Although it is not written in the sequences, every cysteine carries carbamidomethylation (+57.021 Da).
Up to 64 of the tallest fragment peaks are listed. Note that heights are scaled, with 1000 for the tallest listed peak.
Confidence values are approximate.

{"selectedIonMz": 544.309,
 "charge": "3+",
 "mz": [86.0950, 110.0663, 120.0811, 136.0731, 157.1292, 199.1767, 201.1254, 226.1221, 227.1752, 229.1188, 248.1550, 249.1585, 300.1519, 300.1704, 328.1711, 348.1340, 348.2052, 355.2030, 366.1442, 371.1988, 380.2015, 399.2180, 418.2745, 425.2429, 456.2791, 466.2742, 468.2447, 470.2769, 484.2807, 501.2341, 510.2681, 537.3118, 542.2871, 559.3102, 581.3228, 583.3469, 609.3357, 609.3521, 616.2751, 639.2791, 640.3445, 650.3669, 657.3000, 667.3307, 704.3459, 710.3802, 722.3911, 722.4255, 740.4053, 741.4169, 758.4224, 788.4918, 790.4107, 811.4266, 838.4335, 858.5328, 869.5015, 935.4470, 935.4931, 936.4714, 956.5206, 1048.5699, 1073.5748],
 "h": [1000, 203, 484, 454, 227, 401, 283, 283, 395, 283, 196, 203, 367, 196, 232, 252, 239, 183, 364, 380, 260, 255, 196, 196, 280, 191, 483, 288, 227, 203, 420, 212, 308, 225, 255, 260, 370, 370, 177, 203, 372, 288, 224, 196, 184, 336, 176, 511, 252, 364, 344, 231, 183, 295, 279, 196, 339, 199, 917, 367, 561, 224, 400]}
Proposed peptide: ALADIVIPQEYGITK (confidence 99%)
Modified residues: none; Elemental formula: C75H123N17O23; Theoretical neutral mass: 1629.8978 Da; Share of listed intensity explained: 27%; Backbone bonds with an ion: 7 of 14; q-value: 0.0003; Measured neutral mass: 1629.905 Da; Order taken from the database: A1-D4, Y11-K15
Fragment assignments:
581.3228 y(5)
710.3802 y(6)
838.4335 y(7)
935.4931 y(8)
468.2447 y(8)²⁺
1048.5699 y(9)
371.1988 b(4)
484.2807 b(5)
583.3469 b(6)
201.1254 y(4)-NH3²⁺
466.2742 b(5)-H2O
86.0950 imm. L/I
136.0731 imm. Y

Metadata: The sample was obtained from Homo sapiens. Tryptic peptides from 4 µg cell lysate, injected onto 2 m monolithic silica C18 capillary column (100 µm i.d.), 8 h gradient at 500 nL/min, TripleTOF 5600. Digest: trypsin. MS used: TripleTOF 5600.